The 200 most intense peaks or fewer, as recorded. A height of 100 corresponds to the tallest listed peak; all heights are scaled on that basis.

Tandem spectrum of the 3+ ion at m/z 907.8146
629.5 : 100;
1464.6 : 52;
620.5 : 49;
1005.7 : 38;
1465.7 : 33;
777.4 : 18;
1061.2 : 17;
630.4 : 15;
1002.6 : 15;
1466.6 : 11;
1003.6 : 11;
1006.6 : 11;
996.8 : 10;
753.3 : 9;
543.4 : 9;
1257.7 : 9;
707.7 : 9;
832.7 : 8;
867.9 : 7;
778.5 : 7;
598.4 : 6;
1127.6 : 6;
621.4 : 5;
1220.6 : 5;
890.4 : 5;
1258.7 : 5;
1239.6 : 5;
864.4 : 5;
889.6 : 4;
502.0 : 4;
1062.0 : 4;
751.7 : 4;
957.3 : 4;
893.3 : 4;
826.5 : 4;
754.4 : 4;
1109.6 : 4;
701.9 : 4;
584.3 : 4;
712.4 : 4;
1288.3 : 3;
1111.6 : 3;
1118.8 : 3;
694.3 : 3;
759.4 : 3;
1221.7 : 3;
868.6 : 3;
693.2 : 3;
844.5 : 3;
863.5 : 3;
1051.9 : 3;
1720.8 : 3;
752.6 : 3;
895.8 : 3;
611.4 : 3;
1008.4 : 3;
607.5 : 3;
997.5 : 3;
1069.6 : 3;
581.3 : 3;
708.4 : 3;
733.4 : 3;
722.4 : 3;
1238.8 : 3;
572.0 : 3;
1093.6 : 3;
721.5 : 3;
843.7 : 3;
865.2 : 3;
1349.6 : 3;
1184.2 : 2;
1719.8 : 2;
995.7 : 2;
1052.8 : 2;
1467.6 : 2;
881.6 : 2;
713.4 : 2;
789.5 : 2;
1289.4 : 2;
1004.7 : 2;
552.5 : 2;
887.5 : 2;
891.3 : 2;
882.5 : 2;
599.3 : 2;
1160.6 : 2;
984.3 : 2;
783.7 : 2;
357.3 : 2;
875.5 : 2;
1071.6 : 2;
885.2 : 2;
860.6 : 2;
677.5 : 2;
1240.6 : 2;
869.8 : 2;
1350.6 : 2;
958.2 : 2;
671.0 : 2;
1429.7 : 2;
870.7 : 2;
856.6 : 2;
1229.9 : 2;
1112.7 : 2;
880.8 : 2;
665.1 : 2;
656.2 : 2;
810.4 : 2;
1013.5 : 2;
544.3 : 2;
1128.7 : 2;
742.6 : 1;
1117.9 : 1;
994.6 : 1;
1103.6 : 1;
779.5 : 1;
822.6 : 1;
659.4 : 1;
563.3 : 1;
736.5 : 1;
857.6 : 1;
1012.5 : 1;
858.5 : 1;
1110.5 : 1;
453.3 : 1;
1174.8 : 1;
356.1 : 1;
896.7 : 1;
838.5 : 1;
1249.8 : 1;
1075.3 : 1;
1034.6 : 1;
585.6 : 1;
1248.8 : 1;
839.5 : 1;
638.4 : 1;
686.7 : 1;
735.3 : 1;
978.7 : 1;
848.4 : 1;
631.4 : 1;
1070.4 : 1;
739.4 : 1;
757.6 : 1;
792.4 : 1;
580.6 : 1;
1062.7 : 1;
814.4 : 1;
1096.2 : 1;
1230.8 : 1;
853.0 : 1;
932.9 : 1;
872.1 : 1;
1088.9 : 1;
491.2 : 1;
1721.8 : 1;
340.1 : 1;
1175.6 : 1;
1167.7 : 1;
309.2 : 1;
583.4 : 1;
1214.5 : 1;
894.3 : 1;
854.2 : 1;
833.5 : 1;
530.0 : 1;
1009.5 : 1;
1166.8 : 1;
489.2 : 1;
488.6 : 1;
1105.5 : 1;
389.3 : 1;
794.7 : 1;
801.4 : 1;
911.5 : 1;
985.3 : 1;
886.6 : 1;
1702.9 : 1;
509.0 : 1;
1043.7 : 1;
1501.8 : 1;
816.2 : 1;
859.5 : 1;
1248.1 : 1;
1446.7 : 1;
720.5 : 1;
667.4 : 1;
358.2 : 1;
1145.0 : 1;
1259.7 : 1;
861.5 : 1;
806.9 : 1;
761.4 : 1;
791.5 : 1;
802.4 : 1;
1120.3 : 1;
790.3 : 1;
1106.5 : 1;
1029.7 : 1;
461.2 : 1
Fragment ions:
y5	581.3
y7 +PV	777.4
y9 +PK	1002.6
y12 +PGT	1257.7
y12++	629.5
y16++	844.5
y19++ +PPK	1005.7
y20++ +Q	1069.6
y23+++ +ELD	832.7
b5	584.3
b6 +Q	712.4
b11	1220.6
b12 +E	1349.6
b13 +D	1464.6
b16 +PGT	1719.8
b23++	1238.8
b24++ +V	1288.3
y7-H2O	759.4
y8-H2O	887.5
y10-H2O++	543.4
y12-H2O++	620.5
b6-H2O	694.3
y20-H2O+++ or y20-NH3+++	707.7
y19-H2O++ or y19-NH3++	996.8
y7 isotope	778.5
y9 isotope	1003.6
b11 isotope	1221.7
y12 isotope	1258.7
b12 isotope	1350.6
b13 isotope	1465.7
b16 isotope	1720.8
Call: LLELDQPPKADEDPGTPKPVSFTVK - 0.99
Mods: none
Calculated mass: 2720.4273 Da
Mass error: -1.9 ppm
Matched intensity: 53%
Cleavages seen: 12 of 24
Precursor neutral mass: 2720.422 Da
Order taken from the database: E3-D5, P7-K9, A10-D11, P14-T16, P17-K18, P19-V20, S21-T23

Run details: Proteolysis: trypsin. Tandem mass spectra were obtained on LTQ Orbitrap Velos by means of CID fragmentation. Fragments were measured at unit resolution, so match them within 0.5 m/z.